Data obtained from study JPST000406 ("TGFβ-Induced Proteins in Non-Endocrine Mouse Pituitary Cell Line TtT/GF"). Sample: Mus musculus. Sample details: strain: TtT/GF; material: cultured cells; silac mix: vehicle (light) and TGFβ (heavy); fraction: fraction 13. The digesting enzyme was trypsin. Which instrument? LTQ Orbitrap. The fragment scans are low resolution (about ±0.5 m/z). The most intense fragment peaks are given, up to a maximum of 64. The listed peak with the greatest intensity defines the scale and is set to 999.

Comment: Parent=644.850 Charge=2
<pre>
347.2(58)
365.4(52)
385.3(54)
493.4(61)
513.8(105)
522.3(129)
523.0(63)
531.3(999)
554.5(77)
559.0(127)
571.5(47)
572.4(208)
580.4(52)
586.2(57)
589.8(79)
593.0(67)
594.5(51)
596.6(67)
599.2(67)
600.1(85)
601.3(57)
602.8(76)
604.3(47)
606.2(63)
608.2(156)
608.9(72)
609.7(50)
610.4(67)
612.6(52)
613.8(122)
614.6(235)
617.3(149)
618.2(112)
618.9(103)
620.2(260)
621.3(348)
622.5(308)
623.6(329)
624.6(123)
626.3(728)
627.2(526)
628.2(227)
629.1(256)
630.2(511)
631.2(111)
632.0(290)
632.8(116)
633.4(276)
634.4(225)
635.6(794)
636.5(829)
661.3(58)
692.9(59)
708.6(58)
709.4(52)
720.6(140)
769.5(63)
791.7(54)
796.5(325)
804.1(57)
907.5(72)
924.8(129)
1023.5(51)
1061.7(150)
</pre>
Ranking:
#1 NIHQSVSEQIK(+6) - 99%
Mods: a heavy SILAC label on K11
Elemental formula: C48[13C]6H91N17O19
Intensity explained: 25%
Bond coverage: 6 of 10
Protein match: Calcium/calmodulin-dependent protein kinase type 1 (Camk1, Q91YS8)
Taxon: Mus musculus
Explained peaks: b3-H2O+ 347.2, b3+ 365.4, b4+ 493.4, y9++ 531.3, b5+ 580.4, y5+ 610.4, precursor-H2O++ 635.6, b6-H2O+ 661.3, y7+ 796.5, y8-NH3+ 907.5, y8+ 924.8, b9+ 1023.5, y9+ 1061.7